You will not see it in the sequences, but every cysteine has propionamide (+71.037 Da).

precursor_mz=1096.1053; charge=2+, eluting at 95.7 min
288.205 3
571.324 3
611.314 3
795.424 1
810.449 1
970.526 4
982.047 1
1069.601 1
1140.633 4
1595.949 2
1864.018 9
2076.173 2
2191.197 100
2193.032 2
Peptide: DIVPGDIVEIAVGDKVPADIR - 90%
Calculated monoisotopic mass: 2190.1896 Da; Cleavages seen: 8 of 20; Precursor neutral mass: 2190.196 Da; Residues whose order the peaks leave open: P4-I10, G13-V16, P17-D19, I20-R21
Peaks accounted for: 288.205 = y2; 571.324 = y5; 970.526 = y9; 1069.601 = y10; 1140.633 = y11; 1864.018 = y18; 982.047 = y19++; 2076.173 = y20; 2191.197 = precursor

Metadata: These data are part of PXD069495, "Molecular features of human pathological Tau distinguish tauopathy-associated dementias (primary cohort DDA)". The sample was prepared from Homo sapiens. Protease: trypsin. Spectra were acquired on timsTOF Pro.